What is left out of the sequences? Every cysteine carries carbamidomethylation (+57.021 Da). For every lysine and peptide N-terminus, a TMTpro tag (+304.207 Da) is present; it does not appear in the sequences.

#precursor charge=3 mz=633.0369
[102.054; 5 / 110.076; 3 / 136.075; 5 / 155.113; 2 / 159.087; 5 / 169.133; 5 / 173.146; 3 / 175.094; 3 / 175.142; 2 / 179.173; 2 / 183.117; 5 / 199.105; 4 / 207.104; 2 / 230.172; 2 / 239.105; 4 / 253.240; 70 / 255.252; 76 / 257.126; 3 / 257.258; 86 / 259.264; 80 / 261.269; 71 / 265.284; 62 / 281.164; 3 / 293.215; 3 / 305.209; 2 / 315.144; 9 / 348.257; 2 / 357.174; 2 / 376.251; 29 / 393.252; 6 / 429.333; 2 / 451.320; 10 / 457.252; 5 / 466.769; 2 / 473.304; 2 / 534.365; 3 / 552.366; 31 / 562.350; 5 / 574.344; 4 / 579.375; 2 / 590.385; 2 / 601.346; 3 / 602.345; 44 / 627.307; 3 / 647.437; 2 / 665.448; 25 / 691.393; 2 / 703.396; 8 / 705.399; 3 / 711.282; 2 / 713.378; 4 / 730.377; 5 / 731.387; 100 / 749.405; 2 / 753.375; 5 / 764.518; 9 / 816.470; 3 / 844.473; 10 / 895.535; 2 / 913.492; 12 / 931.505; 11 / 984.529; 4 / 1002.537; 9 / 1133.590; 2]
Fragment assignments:
* 451.320 = y1
* 552.366 = y2
* 665.448 = y3
* 764.518 = y4
* 376.251 = b1
* 473.304 = b2
* 602.345 = b3
* 731.387 = b4
* 844.473 = b5
* 931.505 = b6
* 1002.537 = b7
* 1133.590 = b8
* 647.437 = y3-18
* 713.378 = b4-18
* 913.492 = b6-18
* 984.529 = b7-18
* 348.257 = a1
* 703.396 = a4
* 102.054 = immonium E
Ranking:
* APEEISAMVLTK (confidence 99%)
Mods: only the fixed ones
Theoretical neutral mass: 1896.0887 Da
Mass error: +0.1 ppm
Explained intensity: 36%
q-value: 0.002
Cleavage: one end was not made by the enzyme
Order not fixed by the main ion series: none

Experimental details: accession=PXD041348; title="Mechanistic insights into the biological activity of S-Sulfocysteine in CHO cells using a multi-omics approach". Taxon: Cricetulus griseus. Sample conditions: run type: fraction series; strain: CHO-K1 GS; material: cells; extract: tryptic peptides, high pH reversed-phase fraction; fraction: fraction 3. Cleavage enzyme: trypsin. The instrument was timsTOF Pro.